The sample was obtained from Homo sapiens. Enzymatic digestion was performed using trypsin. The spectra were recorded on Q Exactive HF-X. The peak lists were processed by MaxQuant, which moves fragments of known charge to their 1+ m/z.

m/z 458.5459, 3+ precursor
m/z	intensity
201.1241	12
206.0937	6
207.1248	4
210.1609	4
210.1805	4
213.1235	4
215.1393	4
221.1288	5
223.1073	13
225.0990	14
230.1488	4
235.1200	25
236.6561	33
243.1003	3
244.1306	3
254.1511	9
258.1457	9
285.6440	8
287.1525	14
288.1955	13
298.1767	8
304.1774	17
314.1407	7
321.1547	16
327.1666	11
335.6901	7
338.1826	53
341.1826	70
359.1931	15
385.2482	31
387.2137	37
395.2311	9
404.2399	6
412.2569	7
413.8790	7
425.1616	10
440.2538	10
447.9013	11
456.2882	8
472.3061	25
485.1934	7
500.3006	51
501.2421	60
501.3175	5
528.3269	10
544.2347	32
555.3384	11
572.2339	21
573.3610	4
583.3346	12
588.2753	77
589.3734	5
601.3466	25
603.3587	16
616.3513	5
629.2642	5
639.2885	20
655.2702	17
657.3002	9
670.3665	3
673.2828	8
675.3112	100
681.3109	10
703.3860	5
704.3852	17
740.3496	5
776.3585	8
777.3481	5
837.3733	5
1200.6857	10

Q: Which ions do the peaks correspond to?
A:
675.3112  y5
588.2753  y4
501.2421  y3
338.1826  y2
500.3006  b4-H3PO4
387.2137  b3-H3PO4
601.3466  b5-H3PO4
304.1774  b2
321.1547  y2-NH3
287.1525  b2-NH3
681.3109  b5-H2O
657.3002  y5-H2O
776.3585  y6
485.1934  b3
215.1393  int(IT)
243.1003  b3++

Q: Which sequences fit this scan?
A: FRT[Phospho]ITSSYYR
How sure: very strong, 99%

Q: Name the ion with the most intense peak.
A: m/z 675.3112 = y5; the last 5 residues (SSYYR), charge 1+.

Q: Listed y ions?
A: y2, y3, y4, y5 and y6.

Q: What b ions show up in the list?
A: b2 and b3.